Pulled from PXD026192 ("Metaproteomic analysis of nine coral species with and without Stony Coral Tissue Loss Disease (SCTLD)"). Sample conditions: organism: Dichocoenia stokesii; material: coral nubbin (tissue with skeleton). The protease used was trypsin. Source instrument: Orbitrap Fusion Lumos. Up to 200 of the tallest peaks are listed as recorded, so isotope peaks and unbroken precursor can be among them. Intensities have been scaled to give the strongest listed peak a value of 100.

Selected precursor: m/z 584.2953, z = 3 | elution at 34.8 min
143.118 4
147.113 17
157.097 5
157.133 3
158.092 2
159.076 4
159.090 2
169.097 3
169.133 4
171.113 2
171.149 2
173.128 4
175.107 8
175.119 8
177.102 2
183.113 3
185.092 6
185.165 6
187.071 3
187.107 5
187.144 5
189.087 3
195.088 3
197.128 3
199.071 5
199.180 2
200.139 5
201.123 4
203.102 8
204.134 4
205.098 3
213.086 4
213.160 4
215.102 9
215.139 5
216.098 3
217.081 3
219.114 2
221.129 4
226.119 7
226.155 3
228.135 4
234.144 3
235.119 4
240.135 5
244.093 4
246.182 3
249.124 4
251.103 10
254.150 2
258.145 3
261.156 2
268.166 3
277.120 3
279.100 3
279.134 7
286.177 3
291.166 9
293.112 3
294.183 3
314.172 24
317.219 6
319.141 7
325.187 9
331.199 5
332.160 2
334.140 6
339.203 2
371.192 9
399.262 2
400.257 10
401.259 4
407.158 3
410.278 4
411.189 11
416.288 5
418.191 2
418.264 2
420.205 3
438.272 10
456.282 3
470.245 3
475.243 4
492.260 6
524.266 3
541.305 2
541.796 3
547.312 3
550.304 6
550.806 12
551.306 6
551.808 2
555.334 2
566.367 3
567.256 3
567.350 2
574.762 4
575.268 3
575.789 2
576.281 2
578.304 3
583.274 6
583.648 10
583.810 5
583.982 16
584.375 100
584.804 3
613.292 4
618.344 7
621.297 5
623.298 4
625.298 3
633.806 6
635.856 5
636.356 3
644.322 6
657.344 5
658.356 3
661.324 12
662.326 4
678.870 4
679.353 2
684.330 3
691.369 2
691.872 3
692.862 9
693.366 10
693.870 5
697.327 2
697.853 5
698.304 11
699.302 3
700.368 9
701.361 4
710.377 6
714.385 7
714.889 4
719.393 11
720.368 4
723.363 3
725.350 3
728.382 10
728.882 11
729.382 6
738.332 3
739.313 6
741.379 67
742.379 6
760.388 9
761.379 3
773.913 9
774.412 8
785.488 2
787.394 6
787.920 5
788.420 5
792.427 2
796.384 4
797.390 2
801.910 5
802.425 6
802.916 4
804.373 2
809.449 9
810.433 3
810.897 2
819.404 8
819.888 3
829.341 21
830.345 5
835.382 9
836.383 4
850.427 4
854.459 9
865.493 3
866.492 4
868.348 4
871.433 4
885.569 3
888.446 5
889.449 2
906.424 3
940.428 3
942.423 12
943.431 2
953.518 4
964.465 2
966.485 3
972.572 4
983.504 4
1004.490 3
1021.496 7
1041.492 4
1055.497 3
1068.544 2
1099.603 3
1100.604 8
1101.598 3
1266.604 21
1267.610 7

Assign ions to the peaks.
147.11 (y1 +K), 204.13 (y2 +G), 291.17 (y3 +S), 420.21 (y4 +E), 698.30 (y6 +DY), 829.34 (y7 +M), 942.42 (y8 +I), 1041.49 (y9 +V), 1266.60 (y11 +PQ), 633.81 (y11(2+)), 697.85 (y12(2+) +K), 819.40 (y14(2+) +NE), 228.14 (b2 +IN), 710.38 (b6), 809.45 (b7 +V), 187.11 (y2-NH3), 625.30 (y11-NH3(2+)), 792.43 (b7-NH3), 200.14 (a2), 325.19 (internal-PQV), 438.27 (internal-PQVI), 699.30 (y6 iso1), 830.35 (y7 iso1), 943.43 (y8 iso1), 1267.61 (y11 iso1)

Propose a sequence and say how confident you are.
INEKPQVIMDYESGK
Probability: 99%
Probable second peptide in the scan: VDVLPPTDPSK [z=2] - 215.10 (b2), 234.14 (y2), 314.17 (b3), 331.20 (y3), 644.32 (y6), 741.38 (y7), 854.46 (y8)